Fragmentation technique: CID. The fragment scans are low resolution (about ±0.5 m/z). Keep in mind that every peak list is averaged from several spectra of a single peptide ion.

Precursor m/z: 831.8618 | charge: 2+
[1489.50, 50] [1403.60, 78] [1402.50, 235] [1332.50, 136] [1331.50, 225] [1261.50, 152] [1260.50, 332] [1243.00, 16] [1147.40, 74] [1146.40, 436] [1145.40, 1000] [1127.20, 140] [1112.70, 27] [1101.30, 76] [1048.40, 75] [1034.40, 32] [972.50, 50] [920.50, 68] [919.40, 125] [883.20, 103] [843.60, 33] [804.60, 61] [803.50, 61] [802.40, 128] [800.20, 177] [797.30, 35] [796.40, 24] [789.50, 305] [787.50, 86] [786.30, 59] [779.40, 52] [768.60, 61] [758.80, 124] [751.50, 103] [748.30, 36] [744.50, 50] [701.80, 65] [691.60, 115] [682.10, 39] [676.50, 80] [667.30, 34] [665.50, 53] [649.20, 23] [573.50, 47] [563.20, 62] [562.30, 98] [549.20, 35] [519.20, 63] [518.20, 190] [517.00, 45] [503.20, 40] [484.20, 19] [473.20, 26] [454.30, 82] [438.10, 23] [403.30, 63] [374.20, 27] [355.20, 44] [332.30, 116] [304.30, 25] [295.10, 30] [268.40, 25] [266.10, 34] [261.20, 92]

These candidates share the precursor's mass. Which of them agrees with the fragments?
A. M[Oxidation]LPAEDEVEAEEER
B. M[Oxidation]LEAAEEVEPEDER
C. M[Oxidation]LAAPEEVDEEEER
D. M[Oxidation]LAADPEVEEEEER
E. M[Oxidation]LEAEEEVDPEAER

Candidate D. Totals of matched b and y ions: 8 for A, 5 for B, 15 for C, 20 for D and 6 for E.

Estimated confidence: almost certain
What each peak is: b2 = 261.20, b3 = 332.30, b4 = 403.30, b5 = 518.20, b5 isotope = 519.20, y4 = 562.30, y9++ = 573.50, y12++ = 701.80, b7 = 744.50, y13++ = 758.80, y6-H2O = 802.40, y6-H2O isotope = 803.50, y7 = 919.40, y7 isotope = 920.50, b9 = 972.50, y8 = 1048.40, b10 = 1101.30, y9 = 1145.40, y9 isotope = 1146.40, y10 = 1260.50, y10 isotope = 1261.50, y11 = 1331.50, y11 isotope = 1332.50, y12 = 1402.50, y12 isotope = 1403.60